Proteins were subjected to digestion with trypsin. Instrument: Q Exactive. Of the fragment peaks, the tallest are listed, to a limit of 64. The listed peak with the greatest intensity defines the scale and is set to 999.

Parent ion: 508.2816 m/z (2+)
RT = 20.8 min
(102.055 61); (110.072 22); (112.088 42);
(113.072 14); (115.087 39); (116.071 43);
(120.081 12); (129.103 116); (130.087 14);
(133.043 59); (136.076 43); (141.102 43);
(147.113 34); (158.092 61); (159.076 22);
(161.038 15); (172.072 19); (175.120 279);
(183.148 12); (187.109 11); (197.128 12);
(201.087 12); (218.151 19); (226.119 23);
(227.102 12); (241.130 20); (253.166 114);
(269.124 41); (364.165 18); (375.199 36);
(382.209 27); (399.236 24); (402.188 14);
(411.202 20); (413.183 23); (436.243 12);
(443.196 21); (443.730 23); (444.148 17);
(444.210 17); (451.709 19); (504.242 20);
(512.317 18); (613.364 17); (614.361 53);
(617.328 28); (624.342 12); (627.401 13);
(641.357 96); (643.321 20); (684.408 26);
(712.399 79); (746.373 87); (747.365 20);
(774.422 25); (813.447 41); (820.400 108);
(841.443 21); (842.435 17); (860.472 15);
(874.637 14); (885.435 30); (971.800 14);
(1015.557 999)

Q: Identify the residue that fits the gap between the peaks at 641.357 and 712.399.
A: The gap is 71.042, which matches alanine (A), residue mass 71.037.

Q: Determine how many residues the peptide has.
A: A total of 8 residues.

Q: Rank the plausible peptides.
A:
  LRELEAER (prob. 99%)

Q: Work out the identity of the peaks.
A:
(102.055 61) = immonium E; (110.072 22) = none; (112.088 42) = immonium R-NH3;
(113.072 14) = none; (115.087 39) = none; (116.071 43) = none;
(120.081 12) = none; (129.103 116) = none; (130.087 14) = none;
(133.043 59) = none; (136.076 43) = none; (141.102 43) = none;
(147.113 34) = none; (158.092 61) = y1-NH3; (159.076 22) = none;
(161.038 15) = none; (172.072 19) = none; (175.120 279) = y1;
(183.148 12) = none; (187.109 11) = none; (197.128 12) = none;
(201.087 12) = none; (218.151 19) = none; (226.119 23) = none;
(227.102 12) = none; (241.130 20) = none; (253.166 114) = b2-NH3;
(269.124 41) = none; (364.165 18) = none; (375.199 36) = y3;
(382.209 27) = b3-NH3; (399.236 24) = b3; (402.188 14) = none;
(411.202 20) = none; (413.183 23) = none; (436.243 12) = none;
(443.196 21) = none; (443.730 23) = none; (444.148 17) = none;
(444.210 17) = none; (451.709 19) = none; (504.242 20) = y4;
(512.317 18) = b4; (613.364 17) = a5; (614.361 53) = none;
(617.328 28) = y5; (624.342 12) = b5-NH3; (627.401 13) = none;
(641.357 96) = b5; (643.321 20) = none; (684.408 26) = a6;
(712.399 79) = b6; (746.373 87) = y6; (747.365 20) = none;
(774.422 25) = none; (813.447 41) = a7; (820.400 108) = none;
(841.443 21) = b7; (842.435 17) = none; (860.472 15) = none;
(874.637 14) = none; (885.435 30) = y7-NH3; (971.800 14) = none;
(1015.557 999) = p

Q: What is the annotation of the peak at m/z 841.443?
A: That's b7 at m/z 841.443, in other words the first 7 residues (LRELEAE), charge 1+.

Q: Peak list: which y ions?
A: y1, y3, y4, y5 and y6.